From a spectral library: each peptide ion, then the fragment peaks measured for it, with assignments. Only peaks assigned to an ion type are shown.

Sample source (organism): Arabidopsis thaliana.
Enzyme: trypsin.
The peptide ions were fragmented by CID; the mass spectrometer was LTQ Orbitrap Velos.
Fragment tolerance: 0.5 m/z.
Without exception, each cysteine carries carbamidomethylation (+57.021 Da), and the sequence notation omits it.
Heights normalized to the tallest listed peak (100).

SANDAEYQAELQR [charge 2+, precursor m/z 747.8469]
(907.50, 100) (y7)|(616.34, 60) (y5)
(1036.55, 44) (y8)|(545.34, 36) (y4)
(908.51, 32) (y7 13C)|(416.29, 30) (y3)
(1107.55, 17) (y9)|(570.27, 16) (b6-H2O)
(1037.57, 16) (y8 13C)|(617.35, 12) (y5 13C)
(588.24, 11) (b6)|(879.35, 11) (b8)
(950.40, 11) (b9)|(1079.47, 10) (b10)
(303.21, 8) (y2)|(862.36, 8) (b8-NH3)
(388.22, 8) (b4)|(1222.63, 8) (y10)
(546.29, 7) (y4 13C)|(668.74, 7) (y11^2)
(1108.55, 7) (y9 13C)|(933.39, 7) (b9-NH3)
(441.08, 7) (b5-H2O)|(1320.61, 6) (b12)
(890.47, 5) (y7-NH3)|(1223.63, 5) (y10 13C)
(370.14, 5) (b4-H2O)|(1062.46, 5) (b10-NH3)
(459.29, 5) (b5)|(1080.46, 5) (b10 13C)
Probability: 99%

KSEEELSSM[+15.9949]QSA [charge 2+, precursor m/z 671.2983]
(716.44, 100) (b6)|(803.44, 50) (b7)
(717.43, 28) (b6 13C)|(1037.53, 27) (b9)
(603.41, 27) (b5)|(890.52, 22) (b8)
(1165.61, 19) (b10)|(739.35, 16) (y7)
(539.36, 15) (y5)|(804.50, 14) (b7 13C)
(698.42, 12) (b6-H2O)|(1038.53, 11) (b9 13C)
(1166.59, 9) (b10 13C)|(785.50, 8) (b7-H2O)
(287.19, 8) (y3-H2O)
Probability: 99%